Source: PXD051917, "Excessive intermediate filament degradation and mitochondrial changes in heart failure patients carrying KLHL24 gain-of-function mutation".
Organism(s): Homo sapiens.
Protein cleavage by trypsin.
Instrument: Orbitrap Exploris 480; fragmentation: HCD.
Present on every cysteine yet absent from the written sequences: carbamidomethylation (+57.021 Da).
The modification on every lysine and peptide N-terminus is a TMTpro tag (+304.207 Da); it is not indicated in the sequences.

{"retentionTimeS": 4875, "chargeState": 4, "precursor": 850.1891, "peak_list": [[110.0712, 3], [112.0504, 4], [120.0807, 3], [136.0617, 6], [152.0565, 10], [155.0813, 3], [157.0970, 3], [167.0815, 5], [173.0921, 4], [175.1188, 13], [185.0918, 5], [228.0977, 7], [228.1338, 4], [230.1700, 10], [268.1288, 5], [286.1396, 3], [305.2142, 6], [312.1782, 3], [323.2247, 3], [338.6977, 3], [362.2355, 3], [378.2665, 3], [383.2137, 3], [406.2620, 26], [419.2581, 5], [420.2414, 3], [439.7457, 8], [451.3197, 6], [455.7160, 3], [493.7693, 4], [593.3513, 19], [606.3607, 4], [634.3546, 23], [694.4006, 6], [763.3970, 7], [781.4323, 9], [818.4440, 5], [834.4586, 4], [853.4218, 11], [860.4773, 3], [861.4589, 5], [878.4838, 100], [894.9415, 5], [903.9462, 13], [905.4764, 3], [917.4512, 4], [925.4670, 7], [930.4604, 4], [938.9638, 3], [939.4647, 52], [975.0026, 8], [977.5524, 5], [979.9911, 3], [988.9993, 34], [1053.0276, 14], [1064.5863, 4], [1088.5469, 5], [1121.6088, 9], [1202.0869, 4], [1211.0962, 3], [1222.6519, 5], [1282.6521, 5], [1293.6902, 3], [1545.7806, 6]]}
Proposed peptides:
  TPMPSSVEAERTDTAVQATGSVPSTPIAHR | 99%
Mods: only the fixed ones; Formula: C137[13C]7H238N40[15N]2O50S; Calculated mass: 3396.7268 Da; Protein: Nuclear distribution protein nudE homolog 1 (NDE1, Q9NXR1); Position in protein: 191-220; Precursor neutral mass: 3396.727 Da
Matched peaks: 110.0712 [imm. H]; 155.0813 [int TA-18]; 157.0970 [int PS-28]; 167.0815 [int PS-18]; 173.0921 [int TA]; 175.1188 [y1]; 185.0918 [int PS]; 228.1338 [int VQ]; 268.1288 [int PST-18]; 286.1396 [int PST]; 305.2142 [tag ion]; 312.1782 [y2]; 338.6977 [y6-18(2+)]; 378.2665 [a1]; 383.2137 [y3]; 406.2620 [b1]; 439.7457 [y8(2+)]; 593.3513 [y5]; 606.3607 [a3]; 634.3546 [b3]; 694.4006 [y6]; 781.4323 [y7]; 818.4440 [b5]; 853.4218 [b13(2+)]; 860.4773 [y8-18]; 861.4589 [y8-17]; 878.4838 [y8]; 894.9415 [b14-18(2+)]; 903.9462 [b14(2+)]; 905.4764 [b6]; 930.4604 [b15-18(2+)]; 939.4647 [b15(2+)]; 977.5524 [y9]; 979.9911 [b16-18(2+)]; 988.9993 [b16(2+)]; 1053.0276 [b17(2+)]; 1064.5863 [y10]; 1088.5469 [b18(2+)]; 1121.6088 [y11]; 1202.0869 [b21-18(2+)]; 1211.0962 [b21(2+)]; 1222.6519 [y12]; 1293.6902 [y13]